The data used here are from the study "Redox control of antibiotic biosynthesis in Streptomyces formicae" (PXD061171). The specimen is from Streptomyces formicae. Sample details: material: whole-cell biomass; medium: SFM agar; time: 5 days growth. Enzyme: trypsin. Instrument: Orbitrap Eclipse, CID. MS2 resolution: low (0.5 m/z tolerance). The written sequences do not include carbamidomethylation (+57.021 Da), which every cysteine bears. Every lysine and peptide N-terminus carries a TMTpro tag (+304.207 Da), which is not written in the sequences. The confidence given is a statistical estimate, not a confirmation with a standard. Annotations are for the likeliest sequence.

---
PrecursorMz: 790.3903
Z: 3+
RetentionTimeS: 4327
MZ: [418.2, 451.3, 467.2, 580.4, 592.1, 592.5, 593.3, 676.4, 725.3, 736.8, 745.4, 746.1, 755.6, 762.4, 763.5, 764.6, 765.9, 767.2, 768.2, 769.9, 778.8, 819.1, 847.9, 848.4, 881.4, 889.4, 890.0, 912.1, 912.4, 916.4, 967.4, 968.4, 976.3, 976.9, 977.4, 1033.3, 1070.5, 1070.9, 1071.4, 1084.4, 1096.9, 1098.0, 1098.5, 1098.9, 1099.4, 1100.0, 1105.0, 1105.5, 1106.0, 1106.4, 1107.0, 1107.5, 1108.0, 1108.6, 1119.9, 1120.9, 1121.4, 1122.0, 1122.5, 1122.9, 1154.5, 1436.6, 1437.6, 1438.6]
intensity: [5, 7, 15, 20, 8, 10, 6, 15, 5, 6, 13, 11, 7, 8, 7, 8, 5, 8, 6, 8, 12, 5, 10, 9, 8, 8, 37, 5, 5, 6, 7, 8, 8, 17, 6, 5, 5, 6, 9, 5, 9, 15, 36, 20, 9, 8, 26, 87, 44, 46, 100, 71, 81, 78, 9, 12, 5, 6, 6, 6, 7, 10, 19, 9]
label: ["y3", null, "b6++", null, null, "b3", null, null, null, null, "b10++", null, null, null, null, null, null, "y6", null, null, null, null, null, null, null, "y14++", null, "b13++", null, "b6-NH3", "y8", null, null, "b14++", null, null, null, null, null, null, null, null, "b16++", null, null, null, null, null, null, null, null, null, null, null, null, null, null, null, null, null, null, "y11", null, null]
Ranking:
#1 SAEQGRPWWSIGYENER (probable)
Formula: C99[13C]7H154N28[15N]2O32 | Theoretical neutral mass: 2368.1521 Da | Explained intensity: 13% | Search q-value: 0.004 | Protein match: Cysteine--tRNA ligase (cysS, A0A291QB06) | Residues: 86-102 | Taxon: Streptomyces formicae | Stretches of unproven order: S1-E3, Q4-R6, P7-W9, G12-Y13, N15-E16